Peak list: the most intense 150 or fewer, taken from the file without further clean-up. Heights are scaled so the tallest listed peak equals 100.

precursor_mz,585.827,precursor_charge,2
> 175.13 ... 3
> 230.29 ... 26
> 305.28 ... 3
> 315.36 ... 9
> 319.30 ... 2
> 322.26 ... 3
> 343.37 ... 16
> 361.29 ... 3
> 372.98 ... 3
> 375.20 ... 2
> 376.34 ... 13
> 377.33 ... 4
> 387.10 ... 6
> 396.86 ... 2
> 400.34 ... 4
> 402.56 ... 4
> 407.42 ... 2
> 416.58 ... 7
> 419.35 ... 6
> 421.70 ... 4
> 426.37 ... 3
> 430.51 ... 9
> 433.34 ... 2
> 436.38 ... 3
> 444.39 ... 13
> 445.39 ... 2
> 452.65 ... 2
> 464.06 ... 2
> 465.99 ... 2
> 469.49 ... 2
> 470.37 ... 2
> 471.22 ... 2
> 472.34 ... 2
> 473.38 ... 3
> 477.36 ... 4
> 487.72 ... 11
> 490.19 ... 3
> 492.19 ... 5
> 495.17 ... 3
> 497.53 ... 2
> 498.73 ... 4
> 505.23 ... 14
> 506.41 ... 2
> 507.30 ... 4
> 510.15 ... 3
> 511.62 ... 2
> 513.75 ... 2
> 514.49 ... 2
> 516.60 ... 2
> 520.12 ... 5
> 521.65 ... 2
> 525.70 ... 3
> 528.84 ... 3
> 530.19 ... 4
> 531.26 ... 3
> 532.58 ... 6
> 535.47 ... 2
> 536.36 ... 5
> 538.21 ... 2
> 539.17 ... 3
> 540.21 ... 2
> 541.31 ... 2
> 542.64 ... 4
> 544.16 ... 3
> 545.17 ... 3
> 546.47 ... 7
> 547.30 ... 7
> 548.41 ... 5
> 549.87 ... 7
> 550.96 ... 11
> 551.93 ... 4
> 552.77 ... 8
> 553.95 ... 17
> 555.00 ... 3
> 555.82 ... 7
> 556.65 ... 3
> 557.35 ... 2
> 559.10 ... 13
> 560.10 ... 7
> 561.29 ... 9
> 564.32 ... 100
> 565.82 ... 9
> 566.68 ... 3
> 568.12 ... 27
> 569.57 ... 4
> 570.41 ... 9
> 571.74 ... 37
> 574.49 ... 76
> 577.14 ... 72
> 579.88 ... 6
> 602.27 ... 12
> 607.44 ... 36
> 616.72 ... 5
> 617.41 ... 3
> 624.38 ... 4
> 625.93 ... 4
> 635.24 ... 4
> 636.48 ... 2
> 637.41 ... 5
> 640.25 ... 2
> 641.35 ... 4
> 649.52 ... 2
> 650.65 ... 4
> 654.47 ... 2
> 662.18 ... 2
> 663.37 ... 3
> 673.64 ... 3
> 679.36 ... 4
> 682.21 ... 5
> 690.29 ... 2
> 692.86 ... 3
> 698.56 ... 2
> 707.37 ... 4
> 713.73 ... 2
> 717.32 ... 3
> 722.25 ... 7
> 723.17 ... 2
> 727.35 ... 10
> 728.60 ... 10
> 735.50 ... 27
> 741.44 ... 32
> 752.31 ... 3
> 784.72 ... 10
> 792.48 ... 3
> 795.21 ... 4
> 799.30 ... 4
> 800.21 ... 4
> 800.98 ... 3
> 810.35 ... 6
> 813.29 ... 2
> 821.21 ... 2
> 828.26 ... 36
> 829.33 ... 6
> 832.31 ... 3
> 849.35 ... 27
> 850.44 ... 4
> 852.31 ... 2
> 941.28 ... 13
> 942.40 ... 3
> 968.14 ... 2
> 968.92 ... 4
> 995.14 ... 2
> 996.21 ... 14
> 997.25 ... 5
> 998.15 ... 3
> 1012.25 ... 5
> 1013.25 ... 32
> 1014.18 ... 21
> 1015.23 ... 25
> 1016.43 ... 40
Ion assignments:
- 175.13: y1
- 315.36: a1
- 322.26: y2
- 343.37: b1
- 426.37: b2-H2O
- 436.38: y3
- 444.39: b2
- 445.39: b2 isotope
- 564.32: y4
- 577.14: parent-H2O^2+
- 607.44: b3
- 727.35: y5
- 735.50: b4
- 828.26: y6
- 829.33: y6 isotope
- 849.35: b5
- 850.44: b5 isotope
Leading candidate: [TMT6plex]-LTYQNFR
Probability correct: 99%
PTMs: a TMT 6/10/11-plex tag on the N-terminus | Chemical formula: C51[13C]4H84N13[15N]O14 | Monoisotopic mass: 1169.6396 Da | Backbone bonds with an ion: 6 of 6 | Protein match: FRAS1-related extracellular matrix protein 2 (FREM2, Q5SZK8) | Location: 1759-1765 | Protein's organism: Homo sapiens | Stretches of unproven order: none

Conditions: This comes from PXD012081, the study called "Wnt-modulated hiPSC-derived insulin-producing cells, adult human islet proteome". The origin of the sample is Homo sapiens. Recorded for this sample: run type: fraction series; material: hiPSC-derived pancreatic endocrine cells and adult pancreatic islets (mixed in TMT pool); extract: basic pH reversed-phase peptide fraction. Protease used: trypsin. How were the spectra acquired? On Orbitrap Fusion, using CID. The fragment scans are low resolution (about ±0.5 m/z).